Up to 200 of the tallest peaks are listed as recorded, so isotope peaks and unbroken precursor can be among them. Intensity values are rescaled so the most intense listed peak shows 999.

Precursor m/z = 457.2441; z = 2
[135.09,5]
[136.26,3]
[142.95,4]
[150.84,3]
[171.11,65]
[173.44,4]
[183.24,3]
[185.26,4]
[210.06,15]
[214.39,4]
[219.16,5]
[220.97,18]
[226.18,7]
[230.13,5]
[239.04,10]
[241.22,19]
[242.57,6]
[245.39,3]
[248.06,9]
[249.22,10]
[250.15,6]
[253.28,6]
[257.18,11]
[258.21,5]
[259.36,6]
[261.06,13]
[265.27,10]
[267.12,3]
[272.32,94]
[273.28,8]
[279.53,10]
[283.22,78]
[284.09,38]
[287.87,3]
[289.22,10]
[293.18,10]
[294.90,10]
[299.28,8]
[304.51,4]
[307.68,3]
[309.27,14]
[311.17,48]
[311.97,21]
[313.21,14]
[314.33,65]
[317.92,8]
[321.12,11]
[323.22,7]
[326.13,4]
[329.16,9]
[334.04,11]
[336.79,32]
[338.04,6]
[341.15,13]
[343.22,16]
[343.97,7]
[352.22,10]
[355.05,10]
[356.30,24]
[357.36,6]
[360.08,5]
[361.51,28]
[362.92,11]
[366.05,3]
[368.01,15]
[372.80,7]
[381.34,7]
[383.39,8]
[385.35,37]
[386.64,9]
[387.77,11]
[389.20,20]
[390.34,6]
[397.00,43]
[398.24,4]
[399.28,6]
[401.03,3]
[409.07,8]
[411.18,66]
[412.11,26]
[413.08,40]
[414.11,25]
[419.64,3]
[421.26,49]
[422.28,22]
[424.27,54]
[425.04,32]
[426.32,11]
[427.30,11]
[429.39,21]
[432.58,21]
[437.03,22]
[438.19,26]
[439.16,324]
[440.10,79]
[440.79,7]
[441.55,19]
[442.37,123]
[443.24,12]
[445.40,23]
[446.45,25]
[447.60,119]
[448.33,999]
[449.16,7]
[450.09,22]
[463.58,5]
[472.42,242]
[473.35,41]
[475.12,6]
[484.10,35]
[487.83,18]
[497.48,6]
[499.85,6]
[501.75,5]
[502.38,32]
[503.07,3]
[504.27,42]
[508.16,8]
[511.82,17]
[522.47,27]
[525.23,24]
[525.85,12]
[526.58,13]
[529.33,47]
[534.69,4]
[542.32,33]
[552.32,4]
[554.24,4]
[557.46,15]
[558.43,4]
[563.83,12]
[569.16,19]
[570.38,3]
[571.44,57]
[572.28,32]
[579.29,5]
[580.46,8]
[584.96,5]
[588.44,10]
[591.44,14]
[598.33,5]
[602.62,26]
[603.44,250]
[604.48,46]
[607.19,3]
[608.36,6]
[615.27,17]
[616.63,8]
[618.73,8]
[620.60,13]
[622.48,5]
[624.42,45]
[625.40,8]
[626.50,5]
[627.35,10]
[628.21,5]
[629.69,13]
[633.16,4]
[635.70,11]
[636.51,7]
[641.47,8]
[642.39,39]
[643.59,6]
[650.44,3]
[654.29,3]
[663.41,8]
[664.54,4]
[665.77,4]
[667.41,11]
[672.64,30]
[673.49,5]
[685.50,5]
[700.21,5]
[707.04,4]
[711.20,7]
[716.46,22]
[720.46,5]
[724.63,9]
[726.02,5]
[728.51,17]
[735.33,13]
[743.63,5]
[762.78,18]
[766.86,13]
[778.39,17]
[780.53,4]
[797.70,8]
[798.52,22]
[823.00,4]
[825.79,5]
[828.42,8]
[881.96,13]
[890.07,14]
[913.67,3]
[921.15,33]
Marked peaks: 389.20 (y3 +FGR(+10)), 502.38 (y4 +L), 603.44 (y5 +T), 311.17 (b2 +FY), 525.23 (b4 +TL), 283.22 (a2), 448.33 (precursor-H2O++), 390.34 (y3 isotope), 604.48 (y5 isotope)
Suggested sequence: FYTLFGR(+10) 45%
Measured neutral mass: 912.474 Da

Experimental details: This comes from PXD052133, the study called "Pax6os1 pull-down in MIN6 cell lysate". Sample species: Mus musculus. Recorded for this sample: strain: MIN6; material: cell lysate; treatment: RNA pull-down; bait: Pax6os1 (heavy) mixed with Slc16a1 3' UTR control (light). Proteins were proteolysed with trypsin. The mass spectrometer used was Orbitrap Fusion, with CID as the fragmentation method. Fragment tolerance: 0.5 m/z.